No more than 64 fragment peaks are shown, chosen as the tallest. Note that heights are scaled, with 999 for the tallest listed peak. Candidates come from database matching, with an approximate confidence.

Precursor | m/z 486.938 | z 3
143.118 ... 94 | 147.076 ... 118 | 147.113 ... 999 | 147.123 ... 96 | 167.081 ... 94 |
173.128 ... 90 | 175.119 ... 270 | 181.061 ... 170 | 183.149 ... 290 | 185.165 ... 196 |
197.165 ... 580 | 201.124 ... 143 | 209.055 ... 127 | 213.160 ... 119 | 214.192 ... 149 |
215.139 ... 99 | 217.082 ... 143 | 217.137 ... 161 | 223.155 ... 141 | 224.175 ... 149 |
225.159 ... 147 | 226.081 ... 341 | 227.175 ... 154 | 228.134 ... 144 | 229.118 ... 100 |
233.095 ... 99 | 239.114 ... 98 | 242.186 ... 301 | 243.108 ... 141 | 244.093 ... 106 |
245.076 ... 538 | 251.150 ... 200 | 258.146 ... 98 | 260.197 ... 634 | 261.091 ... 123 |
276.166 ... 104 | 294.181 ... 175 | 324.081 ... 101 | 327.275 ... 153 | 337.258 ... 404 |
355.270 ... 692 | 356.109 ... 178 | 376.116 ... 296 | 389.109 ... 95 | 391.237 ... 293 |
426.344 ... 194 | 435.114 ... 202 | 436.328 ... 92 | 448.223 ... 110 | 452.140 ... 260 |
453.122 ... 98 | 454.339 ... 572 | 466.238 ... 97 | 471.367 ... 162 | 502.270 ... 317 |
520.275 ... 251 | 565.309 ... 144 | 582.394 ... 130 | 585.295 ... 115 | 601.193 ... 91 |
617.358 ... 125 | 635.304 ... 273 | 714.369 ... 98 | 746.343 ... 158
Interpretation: KLLVQNQDEMIK
Estimated confidence: 99%
Modified residues: none
Molecular formula: C63H111N17O20S
Monoisotopic mass: 1457.7912 Da
Explained intensity: 59%
Bonds covered: 9 of 11
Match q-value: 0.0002
Protein match: ADP/ATP translocase (MMYC01_202288, A0A175W8L2)
Location: 41-52
Precursor neutral mass: 1457.792 Da
Cleavage: one end was not made by the enzyme
Fragment matches: y1+ at 147.113 | y2+ at 260.197 | y3+ at 391.237 | y4+ at 520.275 | y5+ at 635.304 | b2+ at 242.186 | b3+ at 355.270 | b4+ at 454.339 | b5+ at 582.394 | y4-H2O+ at 502.270 | y6-NH3+ at 746.343 | b2-H2O+ at 224.175 | b2-NH3+ at 225.159 | b3-H2O+ at 337.258 | b4-H2O+ at 436.328 | a2+ at 214.192 | a3+ at 327.275 | a4+ at 426.344 | internal LV-CO at 185.165 | internal LV at 213.160 | internal DE-CO at 217.082 | internal LL at 227.175 | internal VQ at 228.134 | internal EM-CO at 233.095 | internal QN at 243.108 | internal QD at 244.093 | internal DE at 245.076 | internal EM at 261.091 | internal DEM at 376.116

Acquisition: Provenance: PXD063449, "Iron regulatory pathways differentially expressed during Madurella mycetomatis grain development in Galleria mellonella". Sample organism: Madurella mycetomatis. Sample conditions: strain: MM55; material: mycelia; treatment: iron limitation; time: 7 days; medium: iron-deplete yeast nitrogen base with glucose and glutamine, pH 6.5; extract: SDS lysate, FASP tryptic digest. Protease used: trypsin. Peptides were fragmented with HCD and the spectra were recorded on Q Exactive.